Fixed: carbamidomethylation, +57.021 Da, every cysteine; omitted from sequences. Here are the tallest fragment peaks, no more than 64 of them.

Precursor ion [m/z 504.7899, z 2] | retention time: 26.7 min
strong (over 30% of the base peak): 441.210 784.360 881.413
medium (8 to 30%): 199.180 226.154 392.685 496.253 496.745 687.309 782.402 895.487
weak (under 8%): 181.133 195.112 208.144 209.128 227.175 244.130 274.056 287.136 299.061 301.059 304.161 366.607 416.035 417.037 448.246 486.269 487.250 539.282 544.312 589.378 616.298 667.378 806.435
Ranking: {"LLDKSSFAK": 0.99}
Monoisotopic mass: 1007.5651 Da; Precursor mass error: +0.1 ppm; Protein match: Dynamin-like GTPase MGM1, mitochondrial (MGM1, G0SGC7); Order not shown by the fragments: S5-K9
Peak labels:
a2 199.180
b2 227.175
y8^2 448.246
y5 539.282
y6 667.378
y7 782.402
y8 895.487

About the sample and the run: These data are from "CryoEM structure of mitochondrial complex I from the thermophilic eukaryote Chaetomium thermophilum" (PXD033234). Derived from Thermochaetoides thermophila. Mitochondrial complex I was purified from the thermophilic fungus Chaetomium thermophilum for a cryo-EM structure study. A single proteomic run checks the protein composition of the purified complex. Experimental condition: material: purified mitochondrial complex I. Proteolytic enzyme: trypsin. The peptide ions were fragmented by HCD; the mass spectrometer was Orbitrap Fusion Lumos.